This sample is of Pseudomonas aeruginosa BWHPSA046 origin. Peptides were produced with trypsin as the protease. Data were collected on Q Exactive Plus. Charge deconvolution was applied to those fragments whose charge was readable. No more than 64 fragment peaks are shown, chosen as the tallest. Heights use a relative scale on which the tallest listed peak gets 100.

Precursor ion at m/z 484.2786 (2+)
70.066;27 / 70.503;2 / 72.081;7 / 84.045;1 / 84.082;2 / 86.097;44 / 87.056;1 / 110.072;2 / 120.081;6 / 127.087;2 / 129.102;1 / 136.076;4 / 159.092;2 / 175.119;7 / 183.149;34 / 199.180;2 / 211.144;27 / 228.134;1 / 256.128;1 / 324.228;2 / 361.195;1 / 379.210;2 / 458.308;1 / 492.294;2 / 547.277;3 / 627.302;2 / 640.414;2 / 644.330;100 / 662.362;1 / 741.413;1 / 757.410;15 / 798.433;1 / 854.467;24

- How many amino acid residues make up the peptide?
  It contains 7 residues.

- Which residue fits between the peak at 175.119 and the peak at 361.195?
  The spacing comes out at 186.076. That corresponds to tryptophan (W), residue mass 186.079.

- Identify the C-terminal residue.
  Arginine (R).

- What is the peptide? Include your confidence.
  LPLPWWR
Estimated confidence: 99%

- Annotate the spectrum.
  175.119 y1, 361.195 y2, 547.277 y3, 644.330 y4, 757.410 y5, 379.210 y5++, 854.467 y6, 211.144 b2, 324.228 b3, 627.302 y4-NH3, 183.149 a2, 70.066 imm P, 86.097 imm L/I, 159.092 imm W

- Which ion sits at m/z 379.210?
  The identity of the m/z 379.210 peak is y5++: the last 5 residues (LPWWR), charge 2+.

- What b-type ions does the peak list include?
  b2 and b3.

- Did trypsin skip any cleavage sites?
  Missed sites: 0.